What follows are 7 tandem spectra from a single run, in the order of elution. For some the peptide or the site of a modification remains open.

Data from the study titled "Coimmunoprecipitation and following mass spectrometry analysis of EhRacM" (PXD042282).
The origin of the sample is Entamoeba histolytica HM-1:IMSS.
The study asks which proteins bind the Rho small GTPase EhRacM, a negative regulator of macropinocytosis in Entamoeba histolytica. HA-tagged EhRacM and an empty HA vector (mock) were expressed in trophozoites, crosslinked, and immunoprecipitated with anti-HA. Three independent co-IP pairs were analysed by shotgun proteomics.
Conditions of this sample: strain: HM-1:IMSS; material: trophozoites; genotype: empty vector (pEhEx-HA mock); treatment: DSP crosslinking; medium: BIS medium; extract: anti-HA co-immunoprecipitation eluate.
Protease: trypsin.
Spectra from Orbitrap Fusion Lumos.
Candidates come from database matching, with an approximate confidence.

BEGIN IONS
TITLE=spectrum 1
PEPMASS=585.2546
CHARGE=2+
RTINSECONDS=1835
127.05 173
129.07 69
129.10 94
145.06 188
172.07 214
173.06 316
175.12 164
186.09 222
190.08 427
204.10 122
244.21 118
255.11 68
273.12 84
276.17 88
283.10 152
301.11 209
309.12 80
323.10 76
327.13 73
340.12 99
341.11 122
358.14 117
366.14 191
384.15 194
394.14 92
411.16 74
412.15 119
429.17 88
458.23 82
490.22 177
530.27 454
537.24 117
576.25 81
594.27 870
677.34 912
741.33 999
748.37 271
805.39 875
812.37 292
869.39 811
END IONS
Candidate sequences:
1. N(deam)GQGAFGNM(ox)TR (prob. 0.95)
Formula: C46H72N16O18S
Share of listed intensity explained: 81%
Observed mass: 1168.495 Da
Marked peaks: {"129.07": "int. GA", "145.06": "a2", "172.07": "int. GN", "173.06": "b2", "175.12": "y1", "186.09": "int. GQ", "273.12": "a3", "276.17": "y2", "283.10": "b3-H2O", "301.11": "b3", "340.12": "b4-H2O", "341.11": "b4-NH3", "358.14": "b4", "411.16": "b5-H2O", "412.15": "b5-NH3", "429.17": "b5", "490.22": "y9-H2O++", "530.27": "y5-CH4SO", "537.24": "y4", "594.27": "y5", "677.34": "y6-CH4SO", "741.33": "y6", "748.37": "y7-CH4SO", "805.39": "y8-CH4SO", "812.37": "y7", "869.39": "y8"}

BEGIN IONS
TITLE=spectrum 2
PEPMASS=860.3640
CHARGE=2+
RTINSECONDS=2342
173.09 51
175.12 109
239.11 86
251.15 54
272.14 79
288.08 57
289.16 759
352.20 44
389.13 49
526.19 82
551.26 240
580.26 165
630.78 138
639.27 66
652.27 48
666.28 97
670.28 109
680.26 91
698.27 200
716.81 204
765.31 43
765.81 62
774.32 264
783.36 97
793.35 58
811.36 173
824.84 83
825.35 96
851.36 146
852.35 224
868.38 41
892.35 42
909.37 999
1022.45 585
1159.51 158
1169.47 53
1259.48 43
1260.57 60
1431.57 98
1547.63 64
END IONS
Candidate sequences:
1. ATN(deam)GDTHLGGEDFDNR (prob. 0.99)
Formula: C69H102N22O30
Share of listed intensity explained: 96%
Observed mass: 1718.713 Da
Marked peaks: {"173.09": "b2", "175.12": "y1", "239.11": "int. TH", "251.15": "int. HL", "272.14": "y2-NH3", "288.08": "int. N(deam)GD", "289.16": "y2", "352.20": "int. THL", "389.13": "int. TN(deam)GD", "551.26": "y4", "580.26": "y10++", "630.78": "y11++", "666.28": "y5", "670.28": "a7", "680.26": "b7-H2O", "698.27": "b7", "716.81": "y13++", "765.31": "y14-H2O++", "765.81": "y14-NH3++", "774.32": "y14++", "783.36": "a8", "793.35": "b8-H2O", "811.36": "b8", "824.84": "y15++", "825.35": "y15++ M+1", "851.36": "prec-H2O++", "852.35": "y7", "868.38": "b9", "892.35": "y8-NH3", "909.37": "y8", "1022.45": "y9", "1159.51": "y10", "1169.47": "b12", "1260.57": "y11", "1431.57": "b14", "1547.63": "y14"}

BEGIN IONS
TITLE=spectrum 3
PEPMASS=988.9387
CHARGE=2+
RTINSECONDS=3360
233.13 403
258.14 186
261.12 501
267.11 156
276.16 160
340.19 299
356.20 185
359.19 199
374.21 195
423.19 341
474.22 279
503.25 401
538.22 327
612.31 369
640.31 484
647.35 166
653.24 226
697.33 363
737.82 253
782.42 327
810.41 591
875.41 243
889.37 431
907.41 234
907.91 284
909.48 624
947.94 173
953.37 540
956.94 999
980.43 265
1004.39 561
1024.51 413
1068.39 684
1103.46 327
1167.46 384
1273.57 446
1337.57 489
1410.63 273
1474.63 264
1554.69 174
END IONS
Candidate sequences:
1. YPIEHGIVN(deam)NWDDM(ox)EK (prob. 0.99)
Formula: C87H125N21O30S
Share of listed intensity explained: 99%
Observed mass: 1975.863 Da
Marked peaks: {"233.13": "a2", "258.14": "y2-H2O", "261.12": "b2", "267.11": "int. EH", "276.16": "y2", "340.19": "int. PIE", "356.20": "b3-H2O", "359.19": "y3-CH4SO", "374.21": "b3", "423.19": "y3", "474.22": "y4-CH4SO", "503.25": "b4", "538.22": "y4", "612.31": "a5", "640.31": "b5", "647.35": "int. PIEHGI", "653.24": "y5", "697.33": "b6", "737.82": "y12++", "782.42": "a7", "810.41": "b7", "875.41": "y15-CH4SO++", "889.37": "y7-CH4SO", "907.41": "y15++", "907.91": "y15++ M+1", "909.48": "b8", "953.37": "y7", "956.94": "prec-CH4SO++", "980.43": "prec-NH3++", "1004.39": "y8-CH4SO", "1024.51": "b9", "1068.39": "y8", "1103.46": "y9-CH4SO", "1167.46": "y9", "1273.57": "y11-CH4SO", "1337.57": "y11", "1410.63": "y12-CH4SO", "1474.63": "y12", "1554.69": "b13"}

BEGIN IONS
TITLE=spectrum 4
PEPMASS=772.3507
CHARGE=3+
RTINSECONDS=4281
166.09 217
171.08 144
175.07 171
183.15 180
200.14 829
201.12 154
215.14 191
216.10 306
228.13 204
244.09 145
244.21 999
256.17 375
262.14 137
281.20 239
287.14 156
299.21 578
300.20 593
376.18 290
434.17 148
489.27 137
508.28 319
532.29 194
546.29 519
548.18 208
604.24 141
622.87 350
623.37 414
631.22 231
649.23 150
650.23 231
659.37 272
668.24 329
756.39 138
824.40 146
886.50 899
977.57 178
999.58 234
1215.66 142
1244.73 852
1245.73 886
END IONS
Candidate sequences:
1. SGAAMSM(diox)PGMM(ox)DTILNLGLNDK (prob. 0.35)
2. SGAAM(diox)SMPGMM(ox)DTILNLGLNDK (prob. 0.30)
3. SGAAM(diox)SMPGM(ox)MDTILNLGLNDK (prob. 0.25)
Observed mass: 2314.030 Da
Marked peaks, assuming the first: {"216.10": "b3", "262.14": "y2", "287.14": "b4", "376.18": "y3", "489.27": "y4", "546.29": "y5", "548.18": "int. PGMM(ox)D", "649.23": "int. PGMM(ox)DT", "650.23": "b7-H2O", "659.37": "y6", "668.24": "b7", "756.39": "y7-NH3", "824.40": "y15++", "886.50": "y8", "999.58": "y9", "1215.66": "y11"}

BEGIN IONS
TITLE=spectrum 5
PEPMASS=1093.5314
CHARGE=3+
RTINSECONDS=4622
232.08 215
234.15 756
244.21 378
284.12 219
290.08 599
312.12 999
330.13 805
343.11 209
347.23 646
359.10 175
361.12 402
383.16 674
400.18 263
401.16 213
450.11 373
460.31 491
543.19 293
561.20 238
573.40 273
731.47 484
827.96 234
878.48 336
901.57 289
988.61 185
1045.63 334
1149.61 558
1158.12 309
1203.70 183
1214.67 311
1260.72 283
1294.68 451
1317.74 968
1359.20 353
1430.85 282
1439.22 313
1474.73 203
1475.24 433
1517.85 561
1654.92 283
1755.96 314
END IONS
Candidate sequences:
1. EAEAC(cam)EC(cam)LQGFQVTHSLGGGTGSGLGTLLLSK selected as M+1 (prob. 0.99)
Formula: C138H225N39O49S2
Share of listed intensity explained: 92%
Protein's organism: Entamoeba histolytica
Observed mass: 3277.572 Da (M+1 peak)
Marked peaks: {"232.08": "int. AC(cam)", "234.15": "y2", "290.08": "int. C(cam)E", "312.12": "b3-H2O", "330.13": "b3", "343.11": "int. EAC(cam)-H2O", "347.23": "y3", "361.12": "int. EAC(cam)", "383.16": "b4-H2O", "401.16": "b4", "450.11": "int. C(cam)EC(cam)", "460.31": "y4", "543.19": "b5-H2O", "561.20": "b5", "573.40": "y5", "731.47": "y7", "827.96": "y18++", "878.48": "y19++", "901.57": "y9", "988.61": "y10", "1045.63": "y11", "1149.61": "y24-NH3++", "1158.12": "y24++", "1203.70": "y13", "1214.67": "y25++", "1260.72": "y14", "1294.68": "y26++", "1317.74": "y15", "1359.20": "y27++", "1439.22": "y28++", "1474.73": "y29++", "1475.24": "y29++ M+1", "1517.85": "y17", "1654.92": "y18", "1755.96": "y19"}

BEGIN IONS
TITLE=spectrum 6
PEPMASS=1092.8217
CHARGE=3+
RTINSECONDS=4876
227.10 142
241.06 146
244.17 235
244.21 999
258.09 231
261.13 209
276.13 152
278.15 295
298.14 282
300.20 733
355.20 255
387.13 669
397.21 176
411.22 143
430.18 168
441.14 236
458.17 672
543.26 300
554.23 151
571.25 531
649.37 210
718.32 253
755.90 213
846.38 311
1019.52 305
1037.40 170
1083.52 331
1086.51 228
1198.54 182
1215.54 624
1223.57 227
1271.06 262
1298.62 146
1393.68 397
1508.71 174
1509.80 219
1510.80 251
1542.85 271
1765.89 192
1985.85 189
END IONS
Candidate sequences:
1. C(cam)PEALFQPSFLGMEC(cam)N(deam)GIHETTYNSIMK selected as M+1 (prob. 0.90)
Formula: C142H215N35O46S4
Share of listed intensity explained: 54%
Observed mass: 3275.443 Da (M+1 peak)
Marked peaks: {"227.10": "int. PE", "258.09": "b2", "261.13": "y2-NH3", "276.13": "int. FQ", "278.15": "y2", "298.14": "int. PEA", "387.13": "b3", "411.22": "int. PEAL", "430.18": "a4", "458.17": "b4", "543.26": "a5", "571.25": "b5", "718.32": "b6", "846.38": "b7", "1086.51": "y9", "1215.54": "y21++", "1223.57": "y10", "1271.06": "y22-NH3++", "1393.68": "y12", "1508.71": "y13", "1985.85": "y17"}

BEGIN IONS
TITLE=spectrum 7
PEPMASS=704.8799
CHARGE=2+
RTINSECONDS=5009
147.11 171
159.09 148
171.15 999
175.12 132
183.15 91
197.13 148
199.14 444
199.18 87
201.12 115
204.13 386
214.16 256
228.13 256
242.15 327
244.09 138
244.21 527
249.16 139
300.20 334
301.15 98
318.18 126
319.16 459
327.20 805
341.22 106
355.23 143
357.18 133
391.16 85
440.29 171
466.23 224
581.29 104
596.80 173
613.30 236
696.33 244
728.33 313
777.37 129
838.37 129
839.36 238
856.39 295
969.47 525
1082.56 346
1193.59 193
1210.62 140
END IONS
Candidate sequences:
1. VVQLLQDFFN(deam)GK (prob. 0.95)
Formula: C66H101N15O19
Share of listed intensity explained: 77%
Protein's organism: Entamoeba histolytica
Observed mass: 1407.745 Da
Marked peaks: {"147.11": "y1", "171.15": "a2", "199.14": "b2", "204.13": "y2", "214.16": "int. QL-CO", "228.13": "int. VQ", "242.15": "int. QL", "244.09": "int. QD", "301.15": "y3-H2O", "319.16": "y3", "327.20": "b3", "341.22": "int. VQL", "355.23": "int. QLL", "357.18": "int. LQD", "391.16": "int. QDF", "440.29": "b4", "466.23": "y4", "596.80": "y10-H2O++", "613.30": "y5", "728.33": "y6", "838.37": "y7-H2O", "839.36": "y7-NH3", "856.39": "y7", "969.47": "y8", "1082.56": "y9", "1193.59": "y10-NH3", "1210.62": "y10"}